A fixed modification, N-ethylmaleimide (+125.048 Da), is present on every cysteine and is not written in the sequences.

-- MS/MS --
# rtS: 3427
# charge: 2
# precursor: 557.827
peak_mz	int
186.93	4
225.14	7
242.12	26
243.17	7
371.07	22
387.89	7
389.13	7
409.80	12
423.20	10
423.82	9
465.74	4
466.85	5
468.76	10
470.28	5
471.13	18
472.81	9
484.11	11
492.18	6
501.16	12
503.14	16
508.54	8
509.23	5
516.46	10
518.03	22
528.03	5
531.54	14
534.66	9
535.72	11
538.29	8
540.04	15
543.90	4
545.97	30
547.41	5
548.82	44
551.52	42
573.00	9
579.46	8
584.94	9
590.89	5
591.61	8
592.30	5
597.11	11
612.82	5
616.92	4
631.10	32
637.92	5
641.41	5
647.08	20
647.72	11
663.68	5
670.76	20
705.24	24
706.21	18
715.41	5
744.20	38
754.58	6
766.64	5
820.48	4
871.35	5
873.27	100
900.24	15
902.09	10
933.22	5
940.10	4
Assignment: IQEILETLR
Match confidence: 99%
Runners-up: n/a
Formula: C49H87N13O16 | Calculated monoisotopic mass: 1113.6394 Da | Explained intensity: 36% | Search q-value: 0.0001
Fragment assignments:
371.07	b3 or y3-18
389.13	y3
484.11	b4
501.16	y8^2
518.03	y4
548.82	precursor-18^2
597.11	b5
631.10	y5
744.20	y6
873.27	y7

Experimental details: The digestion used trypsin. Fragmentation: CID; instrument: Orbitrap Fusion Lumos. The fragment scans are low resolution (about ±0.5 m/z).